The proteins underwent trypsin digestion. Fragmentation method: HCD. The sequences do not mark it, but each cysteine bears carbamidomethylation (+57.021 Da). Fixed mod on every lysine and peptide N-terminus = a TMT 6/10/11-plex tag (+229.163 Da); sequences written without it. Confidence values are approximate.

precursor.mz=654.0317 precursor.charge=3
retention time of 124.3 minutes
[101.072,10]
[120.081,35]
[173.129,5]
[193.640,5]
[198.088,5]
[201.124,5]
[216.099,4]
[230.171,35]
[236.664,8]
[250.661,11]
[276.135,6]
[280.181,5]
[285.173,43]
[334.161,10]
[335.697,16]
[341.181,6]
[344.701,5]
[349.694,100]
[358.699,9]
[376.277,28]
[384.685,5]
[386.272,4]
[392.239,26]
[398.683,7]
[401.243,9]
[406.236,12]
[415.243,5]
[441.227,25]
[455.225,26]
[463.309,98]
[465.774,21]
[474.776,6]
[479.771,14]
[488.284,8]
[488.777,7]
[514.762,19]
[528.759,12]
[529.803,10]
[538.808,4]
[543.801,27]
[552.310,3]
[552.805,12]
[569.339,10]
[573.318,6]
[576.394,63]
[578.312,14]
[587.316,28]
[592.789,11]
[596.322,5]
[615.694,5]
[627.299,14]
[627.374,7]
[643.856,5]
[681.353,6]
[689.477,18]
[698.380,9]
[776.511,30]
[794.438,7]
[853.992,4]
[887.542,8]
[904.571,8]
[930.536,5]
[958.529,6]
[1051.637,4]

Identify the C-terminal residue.
K, lysine.

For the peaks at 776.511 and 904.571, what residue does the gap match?
The gap is 128.060, which matches glutamine (Q), residue mass 128.059.

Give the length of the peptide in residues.
12 residues.

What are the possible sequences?
RNS[+79.9663]ELFQSLISK 0.99

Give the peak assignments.
101.072: immonium Q
120.081: immonium F
173.129: internal SL-CO
193.640: b1(2+)
198.088: internal QS-H2O
201.124: internal SL
216.099: internal QS
230.171: intact tag
250.661: b2(2+)
276.135: internal FQ
285.173: b3-H3PO4(2+)
334.161: b3(2+)
349.694: b4-H3PO4(2+)
376.277: y1
386.272: b1
398.683: b4(2+)
401.243: internal SLIS
406.236: b5-H3PO4(2+)
455.225: b5(2+)
463.309: y2
479.771: b6-H3PO4(2+)
528.759: b6(2+)
543.801: b7-H3PO4(2+)
569.339: b3-H3PO4
576.394: y3
587.316: b8-H3PO4(2+)
592.789: b7(2+)
627.299: b8-H2O(2+)
643.856: b9-H3PO4(2+)
689.477: y4
698.380: b4-H3PO4
776.511: y5
887.542: y6-NH3
904.571: y6
958.529: b6-H3PO4
1051.637: y7

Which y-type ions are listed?
y1, y2, y3, y4, y5, y6 and y7.

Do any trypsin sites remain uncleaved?
After R1; 1 in total.